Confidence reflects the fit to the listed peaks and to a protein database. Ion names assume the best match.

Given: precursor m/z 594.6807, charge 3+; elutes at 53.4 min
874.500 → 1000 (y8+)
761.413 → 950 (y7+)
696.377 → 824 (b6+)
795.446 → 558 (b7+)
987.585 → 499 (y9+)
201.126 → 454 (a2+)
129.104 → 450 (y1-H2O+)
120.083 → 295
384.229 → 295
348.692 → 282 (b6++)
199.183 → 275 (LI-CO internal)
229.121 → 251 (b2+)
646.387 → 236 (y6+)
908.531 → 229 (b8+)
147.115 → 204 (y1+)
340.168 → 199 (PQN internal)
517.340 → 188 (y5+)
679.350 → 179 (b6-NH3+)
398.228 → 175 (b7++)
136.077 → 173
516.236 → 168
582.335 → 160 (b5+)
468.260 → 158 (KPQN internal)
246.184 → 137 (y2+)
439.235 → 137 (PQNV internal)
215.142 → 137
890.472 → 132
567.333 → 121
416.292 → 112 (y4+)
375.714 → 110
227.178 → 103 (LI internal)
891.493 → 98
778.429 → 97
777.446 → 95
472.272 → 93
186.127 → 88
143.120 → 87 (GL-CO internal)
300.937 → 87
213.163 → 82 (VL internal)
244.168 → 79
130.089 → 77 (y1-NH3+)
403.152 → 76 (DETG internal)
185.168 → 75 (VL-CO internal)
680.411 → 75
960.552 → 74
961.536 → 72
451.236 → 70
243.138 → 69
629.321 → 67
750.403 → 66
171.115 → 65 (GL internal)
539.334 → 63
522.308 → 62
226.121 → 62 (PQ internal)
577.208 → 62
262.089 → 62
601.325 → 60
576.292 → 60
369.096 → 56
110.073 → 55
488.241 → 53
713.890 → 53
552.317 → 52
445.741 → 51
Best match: DLKPQNVLIDETGLVK (firm, 99%)
Mods: none
Explained intensity: 72%
Cleavages seen: 11 of 15
Source protein: non-specific serine/threonine protein kinase (pknB, A0AAW9JYJ3)
Residues: 134-149
Observed mass: 1781.020 Da
Order not shown by the fragments: D1-L2, K3-Q5, G13-L14

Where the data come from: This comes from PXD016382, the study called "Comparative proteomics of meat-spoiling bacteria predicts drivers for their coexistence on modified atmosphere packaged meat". Digest: trypsin. The measurements used Q Exactive HF-X as the mass spectrometer and HCD for fragmentation.